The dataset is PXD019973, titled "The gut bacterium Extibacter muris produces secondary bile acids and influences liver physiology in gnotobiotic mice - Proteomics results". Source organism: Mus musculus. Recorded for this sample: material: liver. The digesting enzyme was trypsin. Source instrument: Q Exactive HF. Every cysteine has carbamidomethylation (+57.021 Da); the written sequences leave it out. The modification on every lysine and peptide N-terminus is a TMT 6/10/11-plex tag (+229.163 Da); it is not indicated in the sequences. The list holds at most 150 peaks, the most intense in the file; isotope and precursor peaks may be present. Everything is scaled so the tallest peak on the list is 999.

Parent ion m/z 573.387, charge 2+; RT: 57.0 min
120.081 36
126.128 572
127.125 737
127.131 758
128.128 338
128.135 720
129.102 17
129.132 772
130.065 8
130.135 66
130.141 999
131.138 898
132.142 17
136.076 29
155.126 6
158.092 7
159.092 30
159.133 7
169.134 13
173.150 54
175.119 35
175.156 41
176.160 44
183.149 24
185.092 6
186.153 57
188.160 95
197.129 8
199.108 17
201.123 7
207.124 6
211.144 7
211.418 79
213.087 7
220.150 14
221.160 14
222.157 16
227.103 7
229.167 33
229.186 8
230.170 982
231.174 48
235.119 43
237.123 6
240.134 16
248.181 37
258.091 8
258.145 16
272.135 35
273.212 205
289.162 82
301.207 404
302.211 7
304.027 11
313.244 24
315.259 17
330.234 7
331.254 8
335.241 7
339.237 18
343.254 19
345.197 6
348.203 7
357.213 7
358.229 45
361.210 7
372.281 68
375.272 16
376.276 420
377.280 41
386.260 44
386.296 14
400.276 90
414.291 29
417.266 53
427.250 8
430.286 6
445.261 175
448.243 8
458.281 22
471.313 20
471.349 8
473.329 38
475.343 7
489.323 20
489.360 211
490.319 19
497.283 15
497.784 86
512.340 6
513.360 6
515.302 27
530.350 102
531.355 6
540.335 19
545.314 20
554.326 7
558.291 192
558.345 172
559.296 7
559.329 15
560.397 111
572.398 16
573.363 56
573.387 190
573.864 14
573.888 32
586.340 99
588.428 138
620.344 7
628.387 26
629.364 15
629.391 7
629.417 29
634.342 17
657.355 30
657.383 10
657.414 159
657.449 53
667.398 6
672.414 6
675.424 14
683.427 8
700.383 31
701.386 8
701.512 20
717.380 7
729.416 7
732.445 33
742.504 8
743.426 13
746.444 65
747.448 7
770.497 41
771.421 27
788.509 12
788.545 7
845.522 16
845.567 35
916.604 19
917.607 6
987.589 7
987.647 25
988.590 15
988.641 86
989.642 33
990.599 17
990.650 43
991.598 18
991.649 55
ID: AGSIVLK (confidence 99%)
Modifications: only the fixed ones; Theoretical neutral mass: 1144.7585 Da; Explained intensity: 77%; Bonds covered: 6 of 6; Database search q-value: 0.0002; From protein: Actin-related protein 2/3 complex subunit 5 (Arpc5, Q9CPW4); Position in protein: 75-81; Species: Mus musculus; Residues the ladder does not order: none
Ion assignments: tag reporter = 126.128, tag reporter = 127.125, tag reporter = 127.131, tag reporter = 128.128, tag reporter = 128.135, tag reporter = 129.132, tag reporter = 130.135, tag reporter = 130.141, tag reporter = 131.138, tag reporter isotope = 132.142, whole tag = 230.170, whole tag isotope = 231.174, internal-GSI-H2O = 240.134, internal-GSI = 258.145, a1 = 273.212, b1 = 301.207, b1 isotope = 302.211, a2 = 330.234, internal-GSIV = 357.213, b2 = 358.229, y1 = 376.276, y1 isotope = 377.280, y5-NH3^2+ = 386.260, a3 = 417.266, b3-H2O = 427.250, b3 = 445.261, y2-H2O = 471.349, y2 = 489.360, a4 = 530.350, a4 isotope = 531.355, b4-H2O = 540.335, b4 = 558.345, parent^2+ = 573.387, parent^2+ isotope = 573.888, y3 = 588.428, a5 = 629.417, b5 = 657.414, y4 = 701.512, a6 = 742.504, b6 = 770.497, y5 = 788.545, y6 = 845.567